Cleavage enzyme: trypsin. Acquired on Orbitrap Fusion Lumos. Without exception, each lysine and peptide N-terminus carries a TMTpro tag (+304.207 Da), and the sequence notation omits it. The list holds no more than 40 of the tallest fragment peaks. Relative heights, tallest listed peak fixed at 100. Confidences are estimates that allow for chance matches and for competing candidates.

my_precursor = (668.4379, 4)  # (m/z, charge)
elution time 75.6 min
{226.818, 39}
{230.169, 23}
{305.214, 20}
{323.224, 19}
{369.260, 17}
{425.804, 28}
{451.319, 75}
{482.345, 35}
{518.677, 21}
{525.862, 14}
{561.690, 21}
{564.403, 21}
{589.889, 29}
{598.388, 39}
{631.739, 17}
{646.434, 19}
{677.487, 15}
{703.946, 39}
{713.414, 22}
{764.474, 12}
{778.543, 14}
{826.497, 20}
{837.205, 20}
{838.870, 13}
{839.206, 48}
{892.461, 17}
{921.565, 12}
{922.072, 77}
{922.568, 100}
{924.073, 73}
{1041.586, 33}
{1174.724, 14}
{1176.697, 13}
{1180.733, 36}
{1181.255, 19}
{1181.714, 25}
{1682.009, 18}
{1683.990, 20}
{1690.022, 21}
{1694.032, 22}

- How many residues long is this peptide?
  Residues: 13.

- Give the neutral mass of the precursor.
  The neutral mass is 2669.722 Da, from (m/z − 1.00728) × 4.

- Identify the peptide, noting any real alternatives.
  KLGVKDEPLTLLK
Conf.: confident, 99%

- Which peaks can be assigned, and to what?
  305.214 whole tag, 369.260 b1^2, 425.804 b2^2, 451.319 y1, 518.677 b6^3, 561.690 b7^3, 564.403 y2, 631.739 b9^3, 677.487 y3

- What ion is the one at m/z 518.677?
  For m/z 518.677, the assignment is b6^3: the first 6 residues (KLGVKD), charge 3+.

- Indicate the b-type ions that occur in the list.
  b1, b2, b6, b7 and b9.

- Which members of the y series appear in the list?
  y1, y2 and y3.